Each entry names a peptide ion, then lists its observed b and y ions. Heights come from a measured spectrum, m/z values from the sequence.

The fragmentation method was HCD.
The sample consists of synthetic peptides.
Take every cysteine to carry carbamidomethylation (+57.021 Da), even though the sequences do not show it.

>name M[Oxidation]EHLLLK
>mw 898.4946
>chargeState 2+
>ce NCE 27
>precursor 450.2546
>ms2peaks
  MZ:147.113 h:100 ion:y1
  MZ:260.197 h:51 ion:y2
  MZ:264.118 h:2 ion:b4(2+)
  MZ:277.085 h:13 ion:b2
  MZ:312.216 h:29 ion:y5(2+)
  MZ:320.660 h:3 ion:b5(2+)
  MZ:373.281 h:26 ion:y3
  MZ:376.737 h:3 ion:y6(2+)
  MZ:414.144 h:26 ion:b3
  MZ:486.365 h:22 ion:y4
  MZ:527.228 h:47 ion:b4
  MZ:623.424 h:52 ion:y5
  MZ:640.312 h:95 ion:b5
  MZ:752.466 h:11 ion:y6
  MZ:753.396 h:49 ion:b6
$$$$

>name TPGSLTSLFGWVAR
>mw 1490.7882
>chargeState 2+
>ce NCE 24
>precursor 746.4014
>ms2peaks
  MZ:175.119 h:12 ion:y1
  MZ:199.108 h:17 ion:b2
  MZ:246.156 h:13 ion:y2
  MZ:256.129 h:11 ion:b3
  MZ:343.161 h:28 ion:b4
  MZ:345.224 h:16 ion:y3
  MZ:456.245 h:38 ion:b5
  MZ:531.304 h:10 ion:y4
  MZ:557.293 h:18 ion:b6
  MZ:588.325 h:46 ion:y5
  MZ:644.325 h:10 ion:b7
  MZ:647.351 h:6 ion:y12(2+)
  MZ:695.878 h:96 ion:y13(2+)
  MZ:735.394 h:72 ion:y6
  MZ:757.409 h:18 ion:b8
  MZ:848.478 h:29 ion:y7
  MZ:904.477 h:14 ion:b9
  MZ:935.510 h:65 ion:y8
  MZ:961.499 h:2 ion:b10
  MZ:1036.557 h:100 ion:y9
  MZ:1147.578 h:5 ion:b11
  MZ:1149.641 h:33 ion:y10
  MZ:1236.674 h:10 ion:y11
  MZ:1246.647 h:5 ion:b12
  MZ:1293.695 h:32 ion:y12
  MZ:1317.684 h:2 ion:b13
$$$$

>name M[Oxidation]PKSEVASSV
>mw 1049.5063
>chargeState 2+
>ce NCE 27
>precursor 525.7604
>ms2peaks
  MZ:118.086 h:22 ion:y1
  MZ:205.118 h:100 ion:y2
  MZ:292.150 h:25 ion:y3
  MZ:363.187 h:7 ion:y4
  MZ:380.189 h:18 ion:b7(2+)
  MZ:423.705 h:15 ion:b8(2+)
  MZ:467.221 h:5 ion:b9(2+)
  MZ:589.265 h:7 ion:b5
  MZ:688.333 h:32 ion:b6
  MZ:759.371 h:57 ion:b7
  MZ:846.403 h:51 ion:b8
  MZ:933.435 h:18 ion:b9
$$$$

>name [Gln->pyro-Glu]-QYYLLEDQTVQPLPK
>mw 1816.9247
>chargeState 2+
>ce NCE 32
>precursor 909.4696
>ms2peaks
  MZ:147.113 h:10 ion:y1
  MZ:244.166 h:100 ion:y2
  MZ:275.103 h:2 ion:b2
  MZ:357.250 h:4 ion:y3
  MZ:438.166 h:93 ion:b3
  MZ:454.302 h:70 ion:y4
  MZ:551.250 h:66 ion:b4
  MZ:582.361 h:11 ion:y5
  MZ:664.334 h:21 ion:b5
  MZ:681.429 h:9 ion:y6
  MZ:782.477 h:11 ion:y7
  MZ:793.377 h:6 ion:b6
  MZ:1025.563 h:25 ion:y9
  MZ:1154.605 h:32 ion:y10
  MZ:1267.689 h:15 ion:y11
$$$$